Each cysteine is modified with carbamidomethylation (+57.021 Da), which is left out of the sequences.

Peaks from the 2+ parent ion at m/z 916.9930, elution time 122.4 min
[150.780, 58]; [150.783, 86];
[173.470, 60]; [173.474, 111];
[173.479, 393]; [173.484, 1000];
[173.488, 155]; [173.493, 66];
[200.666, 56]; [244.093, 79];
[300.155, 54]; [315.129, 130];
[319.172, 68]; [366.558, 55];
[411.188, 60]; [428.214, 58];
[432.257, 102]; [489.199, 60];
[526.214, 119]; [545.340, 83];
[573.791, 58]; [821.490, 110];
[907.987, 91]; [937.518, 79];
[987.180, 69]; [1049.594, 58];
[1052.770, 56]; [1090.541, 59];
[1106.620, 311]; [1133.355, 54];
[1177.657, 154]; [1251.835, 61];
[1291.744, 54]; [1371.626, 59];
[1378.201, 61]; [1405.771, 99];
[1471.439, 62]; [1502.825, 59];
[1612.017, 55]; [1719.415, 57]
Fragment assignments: 319.172 is y3, 432.257 is y4, 545.340 is y5, 821.490 is y7, 1049.594 is y9, 1106.620 is y10, 1177.657 is y11, 1405.771 is y13, 244.093 is b2, 315.129 is b3, 428.214 is b4, 411.188 is b4-NH3, 526.214 is b5-NH3, 907.987 is parent-H2O 2+, 300.155 is internal-DAL
ID: QDALDLAGLDYLILSGR
Confidence in the match: 99%
Modified residues: none
Intensity explained: 35%
Backbone bonds with an ion: 10 of 16
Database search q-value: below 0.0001
Protein: Uncharacterized protein (CHLRE_14g630847v5, A8IUU3)
Location: 293-309
Protein's organism: Chlamydomonas reinhardtii
Stretches of unproven order: Q1-D2, D5-L6, L9-D10, Y11-L12, S15-R17

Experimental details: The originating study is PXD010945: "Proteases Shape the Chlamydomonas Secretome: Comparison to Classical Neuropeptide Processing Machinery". Derived from Chlamydomonas reinhardtii. Conditions of this sample: material: soluble secretome of mating gametes; extract: SDS-PAGE gel slice, tryptic digest. Digestion of the proteins employed trypsin. The instrument in this experiment was Orbitrap Fusion; ions were fragmented by HCD.